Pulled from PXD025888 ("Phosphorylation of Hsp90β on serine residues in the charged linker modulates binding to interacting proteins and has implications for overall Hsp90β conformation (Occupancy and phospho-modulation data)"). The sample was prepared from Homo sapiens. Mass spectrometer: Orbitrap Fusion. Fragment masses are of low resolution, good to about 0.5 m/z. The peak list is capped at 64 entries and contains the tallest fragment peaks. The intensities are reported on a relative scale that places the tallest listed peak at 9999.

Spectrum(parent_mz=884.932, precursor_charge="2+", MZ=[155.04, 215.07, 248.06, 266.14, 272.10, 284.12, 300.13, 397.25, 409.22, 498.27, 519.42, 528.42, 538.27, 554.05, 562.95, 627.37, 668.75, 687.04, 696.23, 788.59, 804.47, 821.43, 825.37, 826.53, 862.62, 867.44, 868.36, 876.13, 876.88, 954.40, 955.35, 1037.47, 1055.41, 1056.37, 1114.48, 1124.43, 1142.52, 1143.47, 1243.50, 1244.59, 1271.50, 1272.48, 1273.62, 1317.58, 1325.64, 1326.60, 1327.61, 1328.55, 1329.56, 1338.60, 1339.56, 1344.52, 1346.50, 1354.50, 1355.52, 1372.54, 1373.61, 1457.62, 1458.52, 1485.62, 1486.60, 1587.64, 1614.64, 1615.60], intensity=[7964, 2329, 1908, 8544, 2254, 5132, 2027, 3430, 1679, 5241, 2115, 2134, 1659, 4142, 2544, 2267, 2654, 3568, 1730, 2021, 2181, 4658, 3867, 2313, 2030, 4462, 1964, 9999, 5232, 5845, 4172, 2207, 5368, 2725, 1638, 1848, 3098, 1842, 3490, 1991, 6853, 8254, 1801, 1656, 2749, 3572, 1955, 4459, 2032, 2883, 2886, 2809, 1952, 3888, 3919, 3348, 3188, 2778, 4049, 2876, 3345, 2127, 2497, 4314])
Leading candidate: R(+10)LEEGTEETSETLEK(+8), probability 99%
Explained intensity: 53%
Protein: Golgin subfamily A member 3 (GOLGA3, Q08378)
Species: Homo sapiens
Observed mass: 1767.849 Da
Order taken from the database: R1-E3, G5-T6
What each peak is: 155.04 y1; 266.14 y2-H2O; 284.12 y2; 397.25 y3; 409.22 b3; 498.27 y4; 528.42 b9++ or y9-H2O++; 538.27 b4; 627.37 y5; 687.04 b12++; 696.23 b6; 825.37 b7; 826.53 b7 M+1; 876.13 parent-H2O++; 954.40 b8; 955.35 b8 M+1; 1037.47 b9-H2O; 1055.41 b9; 1056.37 b9 M+1; 1114.48 a10; 1124.43 b10-H2O; 1142.52 b10; 1143.47 b10 M+1; 1271.50 b11; 1355.52 b12-NH3; 1372.54 b12; 1373.61 b12 M+1; 1457.62 a13; 1485.62 b13; 1614.64 b14